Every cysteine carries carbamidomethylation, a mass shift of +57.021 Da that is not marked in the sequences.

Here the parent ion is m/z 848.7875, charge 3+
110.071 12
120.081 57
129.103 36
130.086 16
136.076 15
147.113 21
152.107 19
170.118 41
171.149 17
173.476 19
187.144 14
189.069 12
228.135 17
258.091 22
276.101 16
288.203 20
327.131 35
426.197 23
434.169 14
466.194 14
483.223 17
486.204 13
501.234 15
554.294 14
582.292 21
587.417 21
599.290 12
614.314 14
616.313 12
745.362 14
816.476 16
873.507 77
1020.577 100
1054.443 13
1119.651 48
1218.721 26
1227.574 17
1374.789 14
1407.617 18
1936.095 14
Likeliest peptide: GMSLNLEPDNVGVVVFGNDK[+86.0368]LIK (90%)
Mods: hydroxyisobutyrylation on K20
Calculated mass: 2543.3305 Da
Mass error: +4.0 ppm
Explained intensity: 77%
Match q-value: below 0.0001
Observed mass: 2543.341 Da
Stretches of unproven order: G1-M2, L4-L6, P8-V11, N18-D19
Fragment annotation: 1020.58: y8 | 873.51: y7 | 120.08: immonium F | 1119.65: y9 | 129.10: y1-H2O | 327.13: int. PDN | 1218.72: y10 | 426.20: int. PDNV | 258.09: b3-H2O | 582.29: int. PDNVGV | 587.42: y4 | 147.11: y1 | 483.22: int. PDNVG | 1227.57: b12 | 228.14: int. LN | 276.10: b3 | 130.09: y1-NH3 | 816.48: y6 | 501.23: int. GNDK[+86.0368] | 187.14: y3++ | 745.36: b7 | 434.17: int. FGND | 1374.79: y12 | 486.20: b5-NH3 | 1054.44: b10-NH3 | 599.29: b6-NH3 | 616.31: b6 | 189.07: b2

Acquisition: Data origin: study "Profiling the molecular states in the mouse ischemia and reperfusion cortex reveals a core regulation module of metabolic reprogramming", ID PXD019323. Sampled organism(s): Mus musculus. Protein cleavage by trypsin. Note that the data were acquired on Q Exactive Plus with HCD fragmentation.